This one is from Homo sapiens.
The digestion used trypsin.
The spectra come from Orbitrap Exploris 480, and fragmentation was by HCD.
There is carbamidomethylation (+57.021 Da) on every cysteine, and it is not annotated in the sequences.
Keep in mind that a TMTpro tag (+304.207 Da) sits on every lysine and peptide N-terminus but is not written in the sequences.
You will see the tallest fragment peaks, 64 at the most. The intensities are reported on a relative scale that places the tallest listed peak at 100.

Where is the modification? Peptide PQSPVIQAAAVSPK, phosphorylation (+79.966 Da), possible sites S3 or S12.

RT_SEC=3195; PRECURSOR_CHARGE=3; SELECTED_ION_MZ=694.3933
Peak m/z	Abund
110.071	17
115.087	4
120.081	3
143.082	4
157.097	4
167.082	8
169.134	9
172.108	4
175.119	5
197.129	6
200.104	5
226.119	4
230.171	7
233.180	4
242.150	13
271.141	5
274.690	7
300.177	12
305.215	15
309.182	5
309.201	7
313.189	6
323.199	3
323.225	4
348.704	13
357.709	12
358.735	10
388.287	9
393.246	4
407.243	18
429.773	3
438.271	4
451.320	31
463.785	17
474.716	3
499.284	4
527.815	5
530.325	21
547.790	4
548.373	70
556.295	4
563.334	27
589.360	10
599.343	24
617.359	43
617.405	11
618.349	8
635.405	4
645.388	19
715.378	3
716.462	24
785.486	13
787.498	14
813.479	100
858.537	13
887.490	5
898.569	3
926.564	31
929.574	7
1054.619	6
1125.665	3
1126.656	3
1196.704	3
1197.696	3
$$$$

S12, not S3, is consistent with b(3) at 617.359, b(5) at 813.479 and b(6) at 926.564. Position of the modification: S12. Written out: PQSPVIQAAAVS(ph)PK.

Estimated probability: 99%
Assignments:
m/z 115.087: internal-AA-CO
m/z 143.082: internal-AA
m/z 169.134: internal-PV-CO
m/z 172.108: internal-QA-CO
m/z 197.129: internal-PV
m/z 200.104: internal-QA
m/z 242.150: internal-IQ
m/z 271.141: internal-QAA
m/z 274.690: y(2)²⁺
m/z 305.215: whole tag
m/z 309.201: y(3)-H3PO4²⁺
m/z 313.189: internal-IQA
m/z 358.735: y(4)-H3PO4²⁺
m/z 429.773: y(6)-H3PO4²⁺
m/z 438.271: internal-PVIQ
m/z 451.320: y(1)
m/z 530.325: b(2)
m/z 548.373: y(2)
m/z 589.360: a(3)
m/z 599.343: b(3)-H2O
m/z 617.359: b(3)
m/z 715.378: y(3)
m/z 716.462: y(4)-H3PO4
m/z 785.486: a(5)
m/z 787.498: y(5)-H3PO4
m/z 813.479: b(5)
m/z 858.537: y(6)-H3PO4
m/z 898.569: a(6)
m/z 926.564: b(6)
m/z 929.574: y(7)-H3PO4
m/z 1054.619: b(7)
m/z 1125.665: b(8)
m/z 1196.704: b(9)